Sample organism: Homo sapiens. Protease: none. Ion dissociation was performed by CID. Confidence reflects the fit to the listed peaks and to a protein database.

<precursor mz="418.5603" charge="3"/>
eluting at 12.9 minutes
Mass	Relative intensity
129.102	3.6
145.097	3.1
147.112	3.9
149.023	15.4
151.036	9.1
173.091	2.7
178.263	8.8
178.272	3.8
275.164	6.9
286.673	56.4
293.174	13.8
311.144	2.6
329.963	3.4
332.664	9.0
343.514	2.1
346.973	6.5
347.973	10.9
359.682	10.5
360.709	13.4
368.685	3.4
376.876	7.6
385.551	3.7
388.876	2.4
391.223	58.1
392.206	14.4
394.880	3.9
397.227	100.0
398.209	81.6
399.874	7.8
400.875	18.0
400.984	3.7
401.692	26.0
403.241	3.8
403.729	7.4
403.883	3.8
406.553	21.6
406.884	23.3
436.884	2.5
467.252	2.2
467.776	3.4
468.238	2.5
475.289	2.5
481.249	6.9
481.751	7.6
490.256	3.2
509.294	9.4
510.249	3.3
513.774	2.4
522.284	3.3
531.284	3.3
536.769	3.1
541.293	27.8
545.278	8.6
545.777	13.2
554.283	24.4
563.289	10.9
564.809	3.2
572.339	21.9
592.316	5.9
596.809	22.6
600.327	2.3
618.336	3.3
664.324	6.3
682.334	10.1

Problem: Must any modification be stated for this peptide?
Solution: Yes, the following: oxidation on M3.

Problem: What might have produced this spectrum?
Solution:
1) ATM(ox)KPHPTVQK (very high)

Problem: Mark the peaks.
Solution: 397.227 = precursor-CH4SO+++ | 286.673 = y5++ | 541.293 = y9++ | 554.283 = b10++ | 572.339 = y5 | 682.334 = b6 | 509.294 = y9-CH4SO++ | 332.664 = b6-H2O++ | 545.278 = b5 | 481.751 = b9-H2O++ iso1 | 403.729 = y7++ | 481.249 = b9-H2O++ | 664.324 = b6-H2O | 147.112 = y1 | 394.880 = y10+++ | 129.102 = y1-H2O | 467.776 = y8++ | 510.249 = internal-M(ox)KPH | 618.336 = b6-CH4SO | 490.256 = b9++ | 145.097 = a2 | 173.091 = b2 | 475.289 = y4